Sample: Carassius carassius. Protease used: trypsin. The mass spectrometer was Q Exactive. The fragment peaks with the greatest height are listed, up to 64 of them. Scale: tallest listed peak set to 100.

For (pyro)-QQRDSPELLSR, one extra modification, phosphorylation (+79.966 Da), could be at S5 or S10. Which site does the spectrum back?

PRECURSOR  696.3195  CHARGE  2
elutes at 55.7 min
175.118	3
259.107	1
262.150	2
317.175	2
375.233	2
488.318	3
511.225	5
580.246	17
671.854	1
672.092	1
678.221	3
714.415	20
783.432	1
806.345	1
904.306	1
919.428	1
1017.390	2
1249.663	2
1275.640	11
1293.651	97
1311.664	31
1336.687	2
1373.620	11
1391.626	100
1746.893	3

The modification is located at S5, i.e. (pyro)-QQRDS(ph)PELLSR. The evidence from y4 at 488.318, b5 at 678.221 and y6 at 714.415 fits S5 and not S10.

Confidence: 99%
What each peak is: 175.12 -> y1 | 262.15 -> y2 | 375.23 -> y3 | 488.32 -> y4 | 511.23 -> b4 | 580.25 -> b5-H3PO4 | 678.22 -> b5 | 714.42 -> y6 | 783.43 -> y7-H3PO4 | 806.35 -> b7-H3PO4 | 904.31 -> b7 | 919.43 -> b8-H3PO4 | 1017.39 -> b8 | 1391.63 -> precursor